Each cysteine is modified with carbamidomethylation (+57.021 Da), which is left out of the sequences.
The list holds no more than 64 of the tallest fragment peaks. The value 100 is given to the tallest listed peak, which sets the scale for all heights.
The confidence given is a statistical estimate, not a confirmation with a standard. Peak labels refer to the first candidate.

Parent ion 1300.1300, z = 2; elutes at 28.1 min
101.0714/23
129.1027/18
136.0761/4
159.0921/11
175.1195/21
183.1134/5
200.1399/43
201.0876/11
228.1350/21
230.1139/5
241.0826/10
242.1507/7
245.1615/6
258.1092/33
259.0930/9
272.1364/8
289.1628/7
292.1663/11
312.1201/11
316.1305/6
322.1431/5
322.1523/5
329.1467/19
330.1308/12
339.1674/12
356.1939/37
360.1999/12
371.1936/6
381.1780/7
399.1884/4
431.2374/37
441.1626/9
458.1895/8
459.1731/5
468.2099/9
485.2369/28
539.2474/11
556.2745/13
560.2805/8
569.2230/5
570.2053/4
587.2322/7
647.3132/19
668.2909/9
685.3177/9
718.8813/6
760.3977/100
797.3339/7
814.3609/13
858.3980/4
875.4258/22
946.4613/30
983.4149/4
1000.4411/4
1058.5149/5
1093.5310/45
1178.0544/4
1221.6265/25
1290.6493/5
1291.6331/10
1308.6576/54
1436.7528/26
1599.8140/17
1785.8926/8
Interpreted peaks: 760.3977 y7 | 1308.6576 y12 | 1093.5310 y10 | 200.1399 a2 | 356.1939 b3 | 431.2374 y4 | 258.1092 internal QE | 946.4613 y9 | 485.2369 b4 | 1436.7528 y13 | 1221.6265 y11 | 101.0714 immonium Q | 875.4258 y8 | 175.1195 y1 | 228.1350 b2 | 647.3132 y6 | 329.1467 internal QEA | 1599.8140 y14 | 814.3609 b7 | 556.2745 b5 | 330.1308 internal EAE | 339.1674 b3-NH3 | 360.1999 y3 | 312.1201 internal EAE-H2O | 539.2474 b5-NH3 | 201.0876 internal EA | 159.0921 immonium W | 292.1663 internal YK | 241.0826 internal EE-H2O | 668.2909 b6-NH3 | 468.2099 b4-NH3 | 259.0930 internal EE | 685.3177 b6 | 458.1895 internal QEAE | 272.1364 y2-NH3 | 560.2805 y5 | 1785.8926 y15 | 797.3339 b7-NH3 | 289.1628 y2 | 242.1507 internal LQ | 371.1936 internal LQE | 316.1305 internal EW | 718.8813 y13(2+) | 1290.6493 y12-H2O | 459.1731 internal EAEE | 230.1139 internal QE-CO | 136.0761 immonium Y | 858.3980 y8-NH3 | 1000.4411 b8 | 983.4149 b8-NH3 | 1178.0544 y20-NH3(2+)
Candidate: NLQEAEEWYKSKFADLSEAANR
Assignment confidence: 99%
Mods: none; Formula: C114H171N31O39; Error: +4.0 ppm; Intensity explained: 91%; Cleavages seen: 20 of 21; From protein: Vimentin (VIM, P08670); Location: 283-304; Residues the ladder does not order: N1-L2

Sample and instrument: The sample was obtained from Homo sapiens. Conditions of this sample: clinical group: histologically normal; time: fetal; material: ovary; extract: basic reversed-phase peptide fractionation; method: basic reversed-phase fractionation, LTQ Orbitrap Velos; fraction: 18. Proteins were proteolysed with trypsin. These are HCD spectra.